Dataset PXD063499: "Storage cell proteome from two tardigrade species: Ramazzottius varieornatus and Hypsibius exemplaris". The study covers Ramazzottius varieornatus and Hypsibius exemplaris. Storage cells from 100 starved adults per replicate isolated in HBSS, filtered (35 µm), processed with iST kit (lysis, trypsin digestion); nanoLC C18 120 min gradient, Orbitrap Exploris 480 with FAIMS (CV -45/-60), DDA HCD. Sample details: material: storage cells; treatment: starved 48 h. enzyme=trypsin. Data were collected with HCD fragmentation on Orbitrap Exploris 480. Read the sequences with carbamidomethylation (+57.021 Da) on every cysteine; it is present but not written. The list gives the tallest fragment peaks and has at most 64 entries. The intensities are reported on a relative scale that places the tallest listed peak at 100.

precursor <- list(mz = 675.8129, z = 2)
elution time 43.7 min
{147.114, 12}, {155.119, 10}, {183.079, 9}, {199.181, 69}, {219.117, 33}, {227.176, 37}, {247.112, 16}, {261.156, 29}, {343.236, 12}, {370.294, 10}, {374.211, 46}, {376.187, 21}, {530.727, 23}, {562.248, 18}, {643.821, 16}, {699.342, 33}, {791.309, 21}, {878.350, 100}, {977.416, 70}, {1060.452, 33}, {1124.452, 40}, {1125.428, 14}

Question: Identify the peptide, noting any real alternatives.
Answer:
  LLM[Oxidation]VSDNGEDNK (confidence 99%)

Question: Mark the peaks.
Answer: 878.350 y8, 977.416 y9, 199.181 a2, 374.211 b3, 1124.452 y10, 227.176 b2, 1060.452 y10-CH4SO, 219.117 int(M[Oxidation]V-CO), 261.156 y2, 376.187 y3, 562.248 y5, 247.112 int(M[Oxidation]V), 147.114 y1

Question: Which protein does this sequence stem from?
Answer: Lamin-2 (A0A125S9M5, Hypsibius exemplaris), residues 503 to 514.

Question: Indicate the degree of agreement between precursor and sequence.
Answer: The calculated m/z comes out at 675.8139, for an error of -1.5 ppm.

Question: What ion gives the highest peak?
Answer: At m/z 878.350: y8, corresponding to the last 8 residues (SDNGEDNK), charge 1+.